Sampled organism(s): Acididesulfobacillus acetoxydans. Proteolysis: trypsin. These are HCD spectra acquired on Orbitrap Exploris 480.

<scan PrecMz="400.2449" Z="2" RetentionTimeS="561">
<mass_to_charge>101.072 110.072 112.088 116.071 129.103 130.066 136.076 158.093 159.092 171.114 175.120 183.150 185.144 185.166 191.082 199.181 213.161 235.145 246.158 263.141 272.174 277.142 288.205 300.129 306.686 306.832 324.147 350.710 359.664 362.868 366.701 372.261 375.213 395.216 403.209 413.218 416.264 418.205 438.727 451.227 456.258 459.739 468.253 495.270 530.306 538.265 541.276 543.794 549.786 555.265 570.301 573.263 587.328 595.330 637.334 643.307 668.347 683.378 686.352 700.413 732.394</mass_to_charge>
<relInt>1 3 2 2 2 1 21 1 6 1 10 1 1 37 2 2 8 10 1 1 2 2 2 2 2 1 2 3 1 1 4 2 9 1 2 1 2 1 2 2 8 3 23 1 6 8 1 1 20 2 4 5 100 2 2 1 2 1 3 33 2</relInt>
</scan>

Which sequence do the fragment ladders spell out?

At charge 2+, a precursor m/z of 400.2449 gives a neutral mass of 798.475 Da.

y ions read from the C-terminal end; the starting point is water plus a proton (19.018):
y1 175.120: +156.102 = R
y2 288.205: +113.085 = L/I
y3 416.264: +128.059 = Q
y4 530.306: +114.042 = N
y5 587.328: +57.022 = G
y6 700.413: +113.085 = L/I
From the final y ion to the whole peptide (MH+): 99.07 = V

Peptide matched to the spectrum: VLGNQIR, computed mass 798.471 Da. Telling L from I takes more than these masses.

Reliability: high
Assigned peaks:
- y1, 175.12
- y2, 288.21
- y3, 416.26
- y4, 530.31
- y5, 587.33
- y6, 700.41
- y6^2, 350.71
- b2, 213.16
- y1-17, 158.09
- y5-17, 570.30
- a2, 185.17
- int(LG), 171.11
- int(GNQ), 300.13
- int(LGNQ), 413.22
- immonium Q, 101.07
- immonium R-17, 112.09